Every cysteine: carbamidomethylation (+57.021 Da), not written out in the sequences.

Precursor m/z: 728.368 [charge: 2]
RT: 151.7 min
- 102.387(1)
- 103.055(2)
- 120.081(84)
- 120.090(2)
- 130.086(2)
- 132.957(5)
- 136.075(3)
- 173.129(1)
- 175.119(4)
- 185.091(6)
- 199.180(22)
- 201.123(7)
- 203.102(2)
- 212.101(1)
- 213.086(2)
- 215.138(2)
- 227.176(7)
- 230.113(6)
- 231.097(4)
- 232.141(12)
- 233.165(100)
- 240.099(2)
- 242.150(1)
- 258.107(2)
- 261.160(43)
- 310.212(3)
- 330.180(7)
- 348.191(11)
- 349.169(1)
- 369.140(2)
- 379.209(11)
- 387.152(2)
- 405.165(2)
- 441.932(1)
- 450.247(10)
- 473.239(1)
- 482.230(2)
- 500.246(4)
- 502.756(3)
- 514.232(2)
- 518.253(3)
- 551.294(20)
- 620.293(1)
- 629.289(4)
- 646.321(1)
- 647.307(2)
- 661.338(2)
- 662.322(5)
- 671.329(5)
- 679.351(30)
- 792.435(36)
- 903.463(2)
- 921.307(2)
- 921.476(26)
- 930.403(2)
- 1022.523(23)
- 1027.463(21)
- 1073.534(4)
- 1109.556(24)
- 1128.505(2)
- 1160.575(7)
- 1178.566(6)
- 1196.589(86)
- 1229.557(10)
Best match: IITTPSGDWFYR, 99%
Molecular formula: C69H98N16O19
Theoretical neutral mass: 1454.7194 Da
Measured neutral mass: 1454.721 Da
Annotated peaks: [(120.08, "Imm-F"), (199.18, "a2"), (1027.46, "y8"), (1229.56, "y10"), (227.18, "b2"), (671.33, "y4"), (175.12, "y1"), (136.08, "Imm-Y"), (310.21, "b3-H2O"), (1128.51, "y9"), (514.23, "y8^2"), (930.40, "y7")]
Probably co-isolated: FLSSTEIQTAFGR/2 at m/z 728.87, with y2 232.14, b2 261.16, b3 348.19, y3 379.21, y4 450.25, y5 551.29, y6 679.35, y7 792.44, y8 921.48, y9 1022.52, y10 1109.56, y11 1196.59

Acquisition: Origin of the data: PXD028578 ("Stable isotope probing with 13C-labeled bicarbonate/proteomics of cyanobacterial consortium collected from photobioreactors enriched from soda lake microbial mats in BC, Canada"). Species: Phormidium sp. OSCR. Sample details: material: cell pellet; treatment: 13C-bicarbonate (2% 13C); setting: stirred photobioreactor, 16:8 h light:dark. The peptides result from digestion with trypsin. MS2 spectra: HCD, acquired on Q Exactive.